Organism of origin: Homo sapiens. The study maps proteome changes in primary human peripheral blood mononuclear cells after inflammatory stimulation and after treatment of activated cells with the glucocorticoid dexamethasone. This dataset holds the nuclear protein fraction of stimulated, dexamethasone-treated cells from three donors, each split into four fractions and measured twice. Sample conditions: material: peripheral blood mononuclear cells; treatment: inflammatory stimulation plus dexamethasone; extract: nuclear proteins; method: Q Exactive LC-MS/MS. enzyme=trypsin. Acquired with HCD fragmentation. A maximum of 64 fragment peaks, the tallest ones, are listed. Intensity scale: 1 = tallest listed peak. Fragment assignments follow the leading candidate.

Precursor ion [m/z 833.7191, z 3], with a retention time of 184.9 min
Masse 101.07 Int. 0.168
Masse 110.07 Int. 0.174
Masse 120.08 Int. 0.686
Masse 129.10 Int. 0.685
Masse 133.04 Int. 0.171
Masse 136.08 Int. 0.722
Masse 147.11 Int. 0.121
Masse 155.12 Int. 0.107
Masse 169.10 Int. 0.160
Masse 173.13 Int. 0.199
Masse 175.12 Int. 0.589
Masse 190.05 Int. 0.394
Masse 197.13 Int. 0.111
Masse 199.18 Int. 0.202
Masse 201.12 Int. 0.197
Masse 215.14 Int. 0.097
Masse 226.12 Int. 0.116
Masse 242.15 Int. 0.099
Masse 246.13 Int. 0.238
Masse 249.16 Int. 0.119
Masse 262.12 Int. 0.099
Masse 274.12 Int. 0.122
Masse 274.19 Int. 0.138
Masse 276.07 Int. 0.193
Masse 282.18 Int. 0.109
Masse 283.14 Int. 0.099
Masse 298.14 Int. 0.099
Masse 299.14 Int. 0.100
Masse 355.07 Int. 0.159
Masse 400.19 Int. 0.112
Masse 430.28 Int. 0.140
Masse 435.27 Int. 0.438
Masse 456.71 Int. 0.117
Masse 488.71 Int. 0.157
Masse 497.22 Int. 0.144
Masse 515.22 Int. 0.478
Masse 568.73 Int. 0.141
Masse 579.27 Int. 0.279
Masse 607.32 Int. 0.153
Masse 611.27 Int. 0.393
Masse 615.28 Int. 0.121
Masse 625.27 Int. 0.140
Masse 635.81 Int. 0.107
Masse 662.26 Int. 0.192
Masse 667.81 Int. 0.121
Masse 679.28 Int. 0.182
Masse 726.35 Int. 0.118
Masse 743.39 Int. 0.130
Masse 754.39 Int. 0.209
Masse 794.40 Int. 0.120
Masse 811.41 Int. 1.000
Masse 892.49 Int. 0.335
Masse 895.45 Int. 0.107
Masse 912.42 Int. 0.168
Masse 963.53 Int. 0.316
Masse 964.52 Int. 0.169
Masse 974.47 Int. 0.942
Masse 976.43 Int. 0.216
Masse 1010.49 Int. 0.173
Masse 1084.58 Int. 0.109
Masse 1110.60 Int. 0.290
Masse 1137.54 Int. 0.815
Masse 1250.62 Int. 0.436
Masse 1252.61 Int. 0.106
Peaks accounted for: 175.12 y1, 435.27 y3, 607.32 y5, 754.39 y6, 811.41 y7, 974.47 y8, 1137.54 y9, 1250.62 y10, 400.19 b4, 515.22 b5, 662.26 b6, 488.71 b9^2, 568.73 b10^2, 625.27 b11^2, 726.35 b7-CH4SO, 912.42 b9-CH4SO, 101.07 a2, 246.13 int(C(cam)I-CO), 262.12 int(GFG), 274.12 int(C(cam)I), 276.07 int(DC(cam)), 120.08 imm. F, 133.04 imm. C(cam), 136.08 imm. Y
Best match: AGRDDM(ox)KADC(cam)ILYYGFGDIFR
Assignment confidence: 99%
Modifications: oxidation on M6 and carbamidomethylation on C10 | Molecular formula: C110H163N29O34S2 | Explained intensity: 54% | From protein: ATP-dependent DNA helicase Q1 (RECQL, P46063) | Organism: Homo sapiens | Measured neutral mass: 2498.135 Da